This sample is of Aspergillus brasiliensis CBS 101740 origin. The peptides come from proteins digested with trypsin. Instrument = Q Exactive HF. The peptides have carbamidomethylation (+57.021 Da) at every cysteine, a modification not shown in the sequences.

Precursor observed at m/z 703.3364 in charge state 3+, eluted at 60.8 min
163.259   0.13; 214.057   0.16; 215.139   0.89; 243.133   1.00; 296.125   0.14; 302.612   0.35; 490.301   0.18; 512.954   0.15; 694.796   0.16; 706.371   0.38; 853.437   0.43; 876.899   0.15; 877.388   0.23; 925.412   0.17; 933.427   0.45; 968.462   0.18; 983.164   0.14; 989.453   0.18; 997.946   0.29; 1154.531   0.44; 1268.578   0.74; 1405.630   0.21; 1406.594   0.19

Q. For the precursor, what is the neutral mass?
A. 2106.987 Da [(m/z − 1.00728) × 3].

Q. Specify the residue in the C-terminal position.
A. Arginine (R).

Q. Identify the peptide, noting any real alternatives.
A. IEIEAFHNGEDFSETLTR
Posterior probability: 0.99

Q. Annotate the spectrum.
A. 215.14 a2+ | 243.13 b2+ | 490.30 y4+ | 694.80 y12-NH3++ | 706.37 y6+ | 853.44 y7+ | 876.90 y15++ | 933.43 y16++ | 968.46 y8+ | 989.45 y17-NH3++ | 997.95 y17++ | 1154.53 y10+ | 1268.58 y11+ | 1405.63 y12+

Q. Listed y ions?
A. y4, y6, y7, y8, y10, y11, y12, y15, y16 and y17.

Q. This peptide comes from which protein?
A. Endoplasmic reticulum chaperone BIP (ASPBRDRAFT_25437, A0A1L9V1X6), residues 326 to 343.